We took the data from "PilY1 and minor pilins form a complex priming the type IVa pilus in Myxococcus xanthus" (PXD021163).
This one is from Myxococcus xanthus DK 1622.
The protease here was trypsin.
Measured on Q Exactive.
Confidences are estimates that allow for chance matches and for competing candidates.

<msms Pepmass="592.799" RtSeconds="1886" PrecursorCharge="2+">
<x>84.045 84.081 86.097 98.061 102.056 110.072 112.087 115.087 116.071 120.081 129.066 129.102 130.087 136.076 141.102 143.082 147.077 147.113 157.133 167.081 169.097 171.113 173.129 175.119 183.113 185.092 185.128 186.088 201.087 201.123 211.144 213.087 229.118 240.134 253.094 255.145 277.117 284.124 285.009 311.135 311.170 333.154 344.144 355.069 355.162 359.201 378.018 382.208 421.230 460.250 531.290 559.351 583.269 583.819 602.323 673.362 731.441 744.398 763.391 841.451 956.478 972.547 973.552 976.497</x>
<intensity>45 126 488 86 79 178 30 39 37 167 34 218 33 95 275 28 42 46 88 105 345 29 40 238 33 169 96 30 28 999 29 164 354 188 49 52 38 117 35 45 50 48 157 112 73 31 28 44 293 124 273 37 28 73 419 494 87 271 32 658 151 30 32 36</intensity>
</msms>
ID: DLDPAAAATSPR
Match confidence: firm
Modified residues: none
Formula: C49H81N15O19
Backbone bonds with an ion: 9 of 11
Source protein: General secretion pathway protein E, N-terminal domain protein (MXAN_4667, Q1D3E0)
Location: 172-183
Taxon: Myxococcus xanthus
Order taken from the database: D1-L2, S10-P11
Fragment matches: L/I immonium = 86.097 | R-17 immonium = 112.087 | int. AA-28 = 115.087 | int. PA-28 = 141.102 | int. AA = 143.082 | int. SP-18 = 167.081 | int. PA = 169.097 | y1 = 175.119 | int. SP = 185.092 | a2 = 201.123 | int. DP = 213.087 | b2 = 229.118 | int. PAA = 240.134 | y2-17 = 255.145 | int. DPA = 284.124 | int. PAAA = 311.170 | b3 = 344.144 | int. DPAA = 355.162 | y3 = 359.201 | int. PAAAA = 382.208 | y9^2 = 421.230 | y4 = 460.250 | y5 = 531.290 | b6 = 583.269 | y6 = 602.323 | y7 = 673.362 | y8 = 744.398 | y9 = 841.451 | y10 = 956.478